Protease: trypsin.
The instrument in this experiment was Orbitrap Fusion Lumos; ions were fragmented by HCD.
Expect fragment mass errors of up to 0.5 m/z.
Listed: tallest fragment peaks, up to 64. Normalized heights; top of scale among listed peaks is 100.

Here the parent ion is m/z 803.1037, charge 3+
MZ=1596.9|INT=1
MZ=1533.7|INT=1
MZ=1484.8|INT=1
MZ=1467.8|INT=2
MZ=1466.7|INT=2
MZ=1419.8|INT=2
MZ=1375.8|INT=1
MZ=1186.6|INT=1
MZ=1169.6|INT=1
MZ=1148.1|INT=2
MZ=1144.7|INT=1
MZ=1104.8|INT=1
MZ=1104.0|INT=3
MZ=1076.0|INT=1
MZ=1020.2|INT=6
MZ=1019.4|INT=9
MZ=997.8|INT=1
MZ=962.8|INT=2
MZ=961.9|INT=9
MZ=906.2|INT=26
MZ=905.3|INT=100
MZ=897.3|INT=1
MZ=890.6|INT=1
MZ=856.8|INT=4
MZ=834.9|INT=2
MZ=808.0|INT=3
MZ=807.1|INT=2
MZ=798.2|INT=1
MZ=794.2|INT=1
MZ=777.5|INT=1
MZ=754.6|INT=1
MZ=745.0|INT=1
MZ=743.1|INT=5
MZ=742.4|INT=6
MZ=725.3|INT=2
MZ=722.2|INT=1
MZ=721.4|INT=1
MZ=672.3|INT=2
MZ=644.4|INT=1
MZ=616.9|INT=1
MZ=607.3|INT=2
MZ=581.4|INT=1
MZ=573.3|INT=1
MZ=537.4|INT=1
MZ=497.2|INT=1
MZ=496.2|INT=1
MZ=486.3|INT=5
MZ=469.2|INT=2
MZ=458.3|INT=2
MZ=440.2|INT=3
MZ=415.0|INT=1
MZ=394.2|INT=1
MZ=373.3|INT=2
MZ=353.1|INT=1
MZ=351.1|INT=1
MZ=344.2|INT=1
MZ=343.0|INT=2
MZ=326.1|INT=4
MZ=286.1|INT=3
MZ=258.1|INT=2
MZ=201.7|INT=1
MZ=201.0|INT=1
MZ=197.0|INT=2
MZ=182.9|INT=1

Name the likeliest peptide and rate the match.
1. LSGIDIPVEPVTSEQFVRPAPR | 0.99

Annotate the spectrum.
905.3 y16++
1019.4 y18++
961.9 y17++
742.4 y13++
486.3 b5
326.1 y3-NH3
1104.0 y20++
440.2 y4
258.1 b3
1466.7 y13-NH3
1467.8 y13-NH3 13C

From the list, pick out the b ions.
b3 and b5.

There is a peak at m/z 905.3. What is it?
m/z 905.3 is y16++: the last 16 residues (PVEPVTSEQFVRPAPR), charge 2+.

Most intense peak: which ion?
The ion y16++ gives the peak at m/z 905.3; it corresponds to the last 16 residues (PVEPVTSEQFVRPAPR), charge 2+.